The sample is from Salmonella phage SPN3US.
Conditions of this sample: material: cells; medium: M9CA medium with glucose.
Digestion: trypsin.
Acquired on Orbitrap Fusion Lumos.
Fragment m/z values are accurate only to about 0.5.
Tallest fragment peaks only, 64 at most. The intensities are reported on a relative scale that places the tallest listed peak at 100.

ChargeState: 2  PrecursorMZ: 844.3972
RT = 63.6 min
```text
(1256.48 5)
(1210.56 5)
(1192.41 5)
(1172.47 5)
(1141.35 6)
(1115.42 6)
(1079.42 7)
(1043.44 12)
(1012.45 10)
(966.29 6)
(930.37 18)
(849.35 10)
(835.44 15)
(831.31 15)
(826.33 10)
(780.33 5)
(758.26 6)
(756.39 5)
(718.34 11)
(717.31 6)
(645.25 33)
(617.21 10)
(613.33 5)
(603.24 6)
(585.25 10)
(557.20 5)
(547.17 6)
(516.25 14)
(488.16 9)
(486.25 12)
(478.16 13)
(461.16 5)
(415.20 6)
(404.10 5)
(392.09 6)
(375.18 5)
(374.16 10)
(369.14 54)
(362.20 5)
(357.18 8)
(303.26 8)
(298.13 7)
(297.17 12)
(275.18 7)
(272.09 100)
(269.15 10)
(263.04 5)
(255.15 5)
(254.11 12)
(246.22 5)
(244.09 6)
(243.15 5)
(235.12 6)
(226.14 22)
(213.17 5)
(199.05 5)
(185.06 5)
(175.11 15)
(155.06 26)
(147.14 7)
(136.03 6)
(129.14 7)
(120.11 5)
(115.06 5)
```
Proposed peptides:
1. (+26)-AGVDFEIVNNESDPR - probable
Modifications: an acetaldehyde adduct on the N-terminus
Mass error: -3.0 ppm
Matched intensity: 57%
Backbone bonds with an ion: 11 of 14
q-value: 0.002
Precursor neutral mass: 1686.780 Da
Stretches of unproven order: A1-G2, E11-D13
Matched peaks: 120.11 = imm. F | 155.06 = b2 | 175.11 = y1 | 226.14 = a3 | 254.11 = b3 | 272.09 = y2 | 369.14 = b4 | 488.16 = a5 | 516.25 = b5 | 585.25 = y5-H2O | 603.24 = y5 | 617.21 = a6 | 645.25 = b6 | 717.31 = y6 | 758.26 = b7 | 831.31 = y7 | 835.44 = precursor-H2O++ | 930.37 = y8 | 1043.44 = y9 | 1172.47 = y10